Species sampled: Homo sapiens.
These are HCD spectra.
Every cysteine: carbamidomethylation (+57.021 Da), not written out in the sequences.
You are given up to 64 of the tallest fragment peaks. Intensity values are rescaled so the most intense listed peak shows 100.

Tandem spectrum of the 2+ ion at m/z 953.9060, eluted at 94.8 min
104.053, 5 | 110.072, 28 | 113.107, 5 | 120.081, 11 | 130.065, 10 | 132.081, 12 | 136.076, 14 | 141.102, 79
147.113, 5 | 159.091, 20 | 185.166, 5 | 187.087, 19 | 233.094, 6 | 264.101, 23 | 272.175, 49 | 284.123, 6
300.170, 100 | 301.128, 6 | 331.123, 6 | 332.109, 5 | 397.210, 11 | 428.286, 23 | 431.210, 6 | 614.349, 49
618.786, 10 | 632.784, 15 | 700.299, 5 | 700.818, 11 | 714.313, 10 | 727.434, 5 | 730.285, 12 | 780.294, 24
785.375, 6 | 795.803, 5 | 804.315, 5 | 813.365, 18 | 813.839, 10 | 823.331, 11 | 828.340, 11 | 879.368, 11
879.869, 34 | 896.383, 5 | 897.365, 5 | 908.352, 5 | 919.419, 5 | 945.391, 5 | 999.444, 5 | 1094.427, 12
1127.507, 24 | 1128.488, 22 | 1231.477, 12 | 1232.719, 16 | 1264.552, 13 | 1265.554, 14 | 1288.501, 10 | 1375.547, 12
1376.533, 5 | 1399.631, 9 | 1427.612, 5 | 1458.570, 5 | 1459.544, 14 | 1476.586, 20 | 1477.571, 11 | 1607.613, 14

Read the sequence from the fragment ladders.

Precursor m/z 953.9060, charge 2+, neutral mass 1905.797 Da.

The y series goes from the C-terminus, and its starting value is water plus a proton (19.018):
y2 264.101: +245.083 = possibly M + N
y? 780.294: +516.193 = an unread stretch
y? 908.352: +128.058 = Q
y? 1094.427: +186.075 = W
y? 1231.477: +137.050 = H
y? 1288.501: +57.024 = G
y? 1375.547: +87.046 = S
y? 1476.586: +101.039 = T
y? 1607.613: +131.027 = M
Last y ion to whole peptide (MH+): 299.19 = an unread stretch

Here is the b series, read from the N-terminus and starting from a proton (1.007):
b2 300.170: +299.163 = possibly L/I + W
b3 431.210: +131.040 = M
b? 813.365: +382.155 = an unread stretch
b? 999.444: +186.079 = W
b? 1127.507: +128.063 = Q
b? 1264.552: +137.045 = H
b? 1427.612: +163.060 = Y

Given the precursor mass, the b ion at 1427.612 and the y ion at 264.101 break bonds that are 216.10 apart: an unread stretch

Reading, N- to C-terminus: [299.163 Da]MTSGHWQHY[216.10 Da][245.083 Da] (unresolved stretches are given as masses).

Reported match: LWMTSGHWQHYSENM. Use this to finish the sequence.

- LW: calculated 299.163, observed 299.163
- SE: calculated 216.075, observed 216.10
- NM: calculated 245.083, observed 245.083
Whole peptide: calculated 1905.793 Da, measured 1905.797.

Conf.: 99%
Annotated peaks: 104.05 = immonium M, 110.07 = immonium H, 136.08 = immonium Y, 159.09 = immonium W, 233.09 = int MT, 264.10 = y2, 272.18 = a2, 300.17 = b2, 301.13 = int HY, 331.12 = int SEN, 431.21 = b3, 632.78 = b10++, 714.31 = b11++, 730.29 = y12-NH3++, 780.29 = y6, 785.38 = a7, 795.80 = y13-NH3++, 804.32 = y13++, 813.37 = b7, 813.84 = b13-NH3++, 879.37 = b14++, 897.37 = y14++, 908.35 = y7, 945.39 = precursor-NH3++, 999.44 = b8, 1094.43 = y8, 1127.51 = b9, 1231.48 = y9, 1264.55 = b10, 1265.55 = b10 iso1, 1288.50 = y10, 1375.55 = y11, 1399.63 = a11, 1427.61 = b11, 1458.57 = y12-H2O, 1459.54 = y12-NH3, 1476.59 = y12, 1607.61 = y13